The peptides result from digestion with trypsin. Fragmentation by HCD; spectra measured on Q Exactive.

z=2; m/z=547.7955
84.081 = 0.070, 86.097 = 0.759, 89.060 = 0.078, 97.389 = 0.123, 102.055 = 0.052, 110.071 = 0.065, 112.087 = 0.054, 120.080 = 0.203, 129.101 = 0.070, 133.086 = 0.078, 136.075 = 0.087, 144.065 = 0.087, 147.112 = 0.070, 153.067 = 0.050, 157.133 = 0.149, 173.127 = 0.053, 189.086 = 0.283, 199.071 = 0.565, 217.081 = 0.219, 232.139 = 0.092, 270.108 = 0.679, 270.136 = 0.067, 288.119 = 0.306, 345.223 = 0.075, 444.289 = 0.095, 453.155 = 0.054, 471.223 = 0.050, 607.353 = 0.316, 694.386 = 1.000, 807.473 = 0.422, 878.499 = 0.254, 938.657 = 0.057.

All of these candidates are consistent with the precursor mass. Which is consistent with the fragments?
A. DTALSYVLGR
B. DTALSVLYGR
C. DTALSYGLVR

Answer: A
Match counts for b and y ions: 9 for A, 7 for B and 7 for C.

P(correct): 99%
Explained peaks: y6 694.386, immonium L/I 86.097, b3-H2O 270.108, b2-H2O 199.071, y7 807.473, y5 607.353, b3 288.119, a2 189.086, y8 878.499, b2 217.081, y4 444.289, y2 232.139, immonium Y 136.075, y3 345.223, immonium R-NH3 112.087